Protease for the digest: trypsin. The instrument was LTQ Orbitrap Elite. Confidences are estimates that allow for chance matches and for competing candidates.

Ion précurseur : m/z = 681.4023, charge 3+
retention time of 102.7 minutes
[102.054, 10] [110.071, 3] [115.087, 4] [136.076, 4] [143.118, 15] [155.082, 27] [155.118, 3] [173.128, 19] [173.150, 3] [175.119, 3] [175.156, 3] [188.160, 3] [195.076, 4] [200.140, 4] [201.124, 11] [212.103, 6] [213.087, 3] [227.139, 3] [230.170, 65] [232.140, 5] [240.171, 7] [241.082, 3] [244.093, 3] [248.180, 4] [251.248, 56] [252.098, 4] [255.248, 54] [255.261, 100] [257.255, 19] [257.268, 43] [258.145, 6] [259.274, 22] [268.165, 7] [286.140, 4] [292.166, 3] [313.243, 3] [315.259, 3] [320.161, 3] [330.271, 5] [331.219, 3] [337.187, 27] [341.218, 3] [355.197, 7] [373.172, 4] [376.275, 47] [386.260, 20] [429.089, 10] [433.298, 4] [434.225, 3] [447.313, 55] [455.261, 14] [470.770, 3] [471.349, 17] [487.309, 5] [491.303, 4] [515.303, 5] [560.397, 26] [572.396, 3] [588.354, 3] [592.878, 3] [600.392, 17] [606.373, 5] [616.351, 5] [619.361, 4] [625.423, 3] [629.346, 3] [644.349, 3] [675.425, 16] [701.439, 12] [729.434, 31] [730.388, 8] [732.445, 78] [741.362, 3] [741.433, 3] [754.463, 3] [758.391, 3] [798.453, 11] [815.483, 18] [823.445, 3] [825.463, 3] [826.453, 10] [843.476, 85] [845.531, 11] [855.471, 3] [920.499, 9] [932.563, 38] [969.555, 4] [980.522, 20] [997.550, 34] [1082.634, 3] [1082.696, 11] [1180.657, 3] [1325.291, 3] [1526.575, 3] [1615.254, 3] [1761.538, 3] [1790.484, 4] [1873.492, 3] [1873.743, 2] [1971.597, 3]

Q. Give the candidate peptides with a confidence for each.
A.
* IK(+229.16)EENPGISIGDIAK(+229.16) [0.99]

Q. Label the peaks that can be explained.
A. 843.476 b5 | 732.445 y5 | 230.170 intact tag | 447.313 y2 | 376.275 y1 | 932.563 y7 | 997.550 b7 | 729.434 b4 | 560.397 y3 | 980.522 b7-NH3 | 815.483 a5 | 471.349 b2 | 600.392 b3 | 675.425 y4 | 701.439 a4 | 798.453 b13^2 | 845.531 y6 | 102.054 imm(E) | 826.453 b5-NH3 | 730.388 internal-K(+229.16)EEN | 268.165 internal-PGI | 355.197 internal-PGIS | 258.145 internal-GIS | 616.351 internal-K(+229.16)EE | 286.140 internal-IGD | 373.172 internal-SIGD | 969.555 a7 | 572.396 a3 | 825.463 b5-H2O | 470.770 b6^2

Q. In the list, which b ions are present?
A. b2, b3, b4, b5, b6, b7 and b13.

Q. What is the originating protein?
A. High mobility group protein B2 (A0A3Q2DWK4), residues 113 to 127.